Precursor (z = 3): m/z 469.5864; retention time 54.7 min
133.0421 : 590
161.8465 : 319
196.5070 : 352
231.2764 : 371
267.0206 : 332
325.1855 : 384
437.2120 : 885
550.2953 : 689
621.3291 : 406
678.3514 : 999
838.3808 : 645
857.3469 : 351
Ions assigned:
437.2120	y3 +FDR
550.2953	y4 +L
621.3291	y5 +A
678.3514	y6 +G
838.3808	y7 +C[+57.0215]
325.1855	b4-H2O
133.0421	imm(C(cam))
Likeliest peptide: LASALLC[+57.0215]GALFDR
Confidence: highly likely
Modifications: carbamidomethylation on C7; Molecular formula: C62H103N17O18S; Error: -1.0 ppm; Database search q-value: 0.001; From protein: Tubulin-specific chaperone D (tbcd-1, Q19493); Residues: 506-518; Precursor neutral mass: 1405.737 Da

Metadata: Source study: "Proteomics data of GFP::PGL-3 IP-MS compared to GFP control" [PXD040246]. Origin (species): Caenorhabditis elegans. Recorded for this sample: material: embryos; treatment: heat stress (26 °C); extract: GFP-Trap immunoprecipitation. Digestion of the proteins employed trypsin. The peptide ions were fragmented by HCD; the mass spectrometer was Orbitrap Exploris 480.